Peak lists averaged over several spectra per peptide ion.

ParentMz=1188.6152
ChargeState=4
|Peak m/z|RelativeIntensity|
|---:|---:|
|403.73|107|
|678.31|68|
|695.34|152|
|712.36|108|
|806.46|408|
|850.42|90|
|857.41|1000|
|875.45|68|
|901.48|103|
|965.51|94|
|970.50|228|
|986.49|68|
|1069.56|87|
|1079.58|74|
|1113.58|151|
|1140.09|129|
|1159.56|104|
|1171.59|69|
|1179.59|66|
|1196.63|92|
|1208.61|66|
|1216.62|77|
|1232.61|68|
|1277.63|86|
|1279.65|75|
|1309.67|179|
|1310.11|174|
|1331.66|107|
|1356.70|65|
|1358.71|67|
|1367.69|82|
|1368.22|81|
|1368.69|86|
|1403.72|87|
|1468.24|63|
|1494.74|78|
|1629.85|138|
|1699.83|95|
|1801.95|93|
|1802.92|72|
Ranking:
1. AEFETTFADLGLKAPILEALNDLGYEKPSPIQAEC[Carbamidomethyl]IPHLLNGR, probability 90%
Modified residues: carbamidomethylation on C35 | Formula: C214H336N54O66S | Share of listed intensity explained: 38% | Cleavages seen: 11 of 42 | Species: Escherichia coli | Stretches of unproven order: A1-K13, P15-A19, L20-D22, G24-E26, P28-Q32, C35-I36, P37-R43
Peak assignments: 806.46 [y7] | 403.73 [y7^2+] | 1079.58 [y9] | 1208.61 [y10] | 1279.65 [y11] | 1801.95 [y16] | 901.48 [y16^2+] | 965.51 [y17^2+] | 1140.09 [y20^2+] | 1196.63 [y21^2+] | 1367.69 [y24^2+] | 712.36 [b13^2+] | 1494.74 [b14] | 695.34 [y12-18^2+] | 1358.71 [y24-18^2+] | 1277.63 [b12-18] | 1171.59 [b22-18^2+] | 1368.22 [y24^2+ isotope]

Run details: Organism(s): Escherichia coli. Fragmentation type: HCD.